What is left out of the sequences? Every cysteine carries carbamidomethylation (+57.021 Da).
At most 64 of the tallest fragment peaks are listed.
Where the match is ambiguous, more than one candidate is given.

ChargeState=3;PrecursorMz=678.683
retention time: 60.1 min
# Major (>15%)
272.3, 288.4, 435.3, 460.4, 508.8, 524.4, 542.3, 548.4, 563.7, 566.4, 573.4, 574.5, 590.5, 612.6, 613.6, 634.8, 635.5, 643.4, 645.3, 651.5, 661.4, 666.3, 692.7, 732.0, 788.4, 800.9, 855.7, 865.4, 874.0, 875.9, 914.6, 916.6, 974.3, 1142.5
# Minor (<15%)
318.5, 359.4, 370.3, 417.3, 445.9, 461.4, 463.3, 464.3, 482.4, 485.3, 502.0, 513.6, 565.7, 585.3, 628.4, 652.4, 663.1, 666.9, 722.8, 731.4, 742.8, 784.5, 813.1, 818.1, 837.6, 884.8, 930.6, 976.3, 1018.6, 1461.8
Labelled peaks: y2 +IR = 288.4, y3 +A = 359.4, y4 +T = 460.4, y5 +I = 573.4, y8 +DDL = 916.6, y12^2 = 666.9, b4 = 435.3, b6 +PL = 645.3, b10^2 = 524.4, b14 = 1461.8, b14^2 = 731.4, b17^2 +ITA = 874.0, b18^2 +I = 930.6, y7-NH3 = 784.5, b4-H2O = 417.3, y4+i = 461.4, y5+i = 574.5
Call: TFSVPLGNCAADDLITAIR - 0.90
Modifications: only the fixed ones; Molecular formula: C88H144N24O29S; Calculated mass: 2033.0252 Da; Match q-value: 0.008; Protein match: MyosinI binding protein, putative (ACA1_218370, L8GRB9); Position in protein: 90-108; Protein's organism: Acanthamoeba castellanii; Neutral mass: 2033.027 Da; Order not fixed by the main ion series: T1-V4, P5-L6, N8-A10, D12-L14

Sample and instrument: Sampled organism(s): Acanthamoeba castellanii. Conditions of this sample: strain: ATCC 30010; material: extracellular vesicles from culture supernatant; medium: PYG medium (proteose peptone yeast extract glucose); extract: exosome-like vesicle protein, trypsin digest, desalted. Digestion of the proteins employed trypsin. Acquisition details: instrument LTQ Orbitrap, fragmentation CID. Expect fragment mass errors of up to 0.5 m/z.